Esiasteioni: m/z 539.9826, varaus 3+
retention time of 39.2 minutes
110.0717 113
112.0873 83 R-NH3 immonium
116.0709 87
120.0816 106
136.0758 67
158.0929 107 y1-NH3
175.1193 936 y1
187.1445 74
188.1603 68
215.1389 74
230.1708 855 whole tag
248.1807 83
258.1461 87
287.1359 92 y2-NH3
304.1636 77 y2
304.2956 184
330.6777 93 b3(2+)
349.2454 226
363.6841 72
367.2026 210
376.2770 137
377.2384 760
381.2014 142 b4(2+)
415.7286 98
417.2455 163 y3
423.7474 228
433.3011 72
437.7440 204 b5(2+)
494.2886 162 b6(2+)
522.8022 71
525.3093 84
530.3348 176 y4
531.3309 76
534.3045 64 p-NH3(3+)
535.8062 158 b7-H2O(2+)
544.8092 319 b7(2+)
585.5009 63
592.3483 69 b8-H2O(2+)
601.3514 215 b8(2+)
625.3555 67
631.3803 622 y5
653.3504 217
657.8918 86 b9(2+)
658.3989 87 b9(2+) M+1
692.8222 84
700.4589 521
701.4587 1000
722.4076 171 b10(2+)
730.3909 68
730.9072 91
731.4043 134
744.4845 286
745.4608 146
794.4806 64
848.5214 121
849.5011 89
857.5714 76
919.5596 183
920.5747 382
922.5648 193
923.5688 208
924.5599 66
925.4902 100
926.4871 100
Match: [TMT6plex]-RC[Carbamidomethyl]NTLITLIER
How sure: high, 99%
Alternative assignments: -
Precursor mass error: +1.5 ppm; Share of listed intensity explained: 40%; Bonds covered: 8 of 10; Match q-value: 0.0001; Precursor neutral mass: 1616.926 Da

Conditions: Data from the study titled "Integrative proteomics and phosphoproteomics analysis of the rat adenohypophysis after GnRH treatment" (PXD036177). Taxonomy: Rattus norvegicus. Digested with trypsin. The peptide ions were fragmented by HCD; the mass spectrometer was Q Exactive HF.